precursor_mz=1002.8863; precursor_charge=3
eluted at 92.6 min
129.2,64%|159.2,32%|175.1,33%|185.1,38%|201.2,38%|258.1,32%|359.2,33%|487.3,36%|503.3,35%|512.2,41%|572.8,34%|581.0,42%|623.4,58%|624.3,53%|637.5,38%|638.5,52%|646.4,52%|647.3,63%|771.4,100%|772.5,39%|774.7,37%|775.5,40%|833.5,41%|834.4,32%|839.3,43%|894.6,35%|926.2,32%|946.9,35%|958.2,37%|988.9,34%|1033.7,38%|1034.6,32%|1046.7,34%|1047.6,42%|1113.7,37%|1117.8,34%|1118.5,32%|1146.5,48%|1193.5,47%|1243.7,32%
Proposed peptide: ILMHQPLGGVTGSAADIAIQAEQFAVIKK
Confidence: 90%
Other possibilities: none
Modified residues: none
Elemental formula: C135H224N36O39S
Error: -0.0 ppm
Protein match: ATP-dependent Clp protease proteolytic subunit (clpP, A0R198)
Position in protein: 117-145
Species: Mycolicibacterium smegmatis
What each peak is:
  623.4 b5
  646.4 b13^2
  833.5 y7 or b7
  1033.7 y9
  487.3 y4
  572.8 y16^3
  1046.7 b10

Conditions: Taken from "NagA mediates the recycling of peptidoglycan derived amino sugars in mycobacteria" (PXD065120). The sample was sourced from Mycolicibacterium smegmatis. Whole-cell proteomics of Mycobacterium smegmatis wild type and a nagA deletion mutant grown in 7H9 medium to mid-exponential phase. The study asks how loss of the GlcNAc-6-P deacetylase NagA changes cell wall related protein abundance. For digestion, trypsin was used. MS/MS acquired on Orbitrap Fusion. Expect fragment mass errors of up to 0.5 m/z.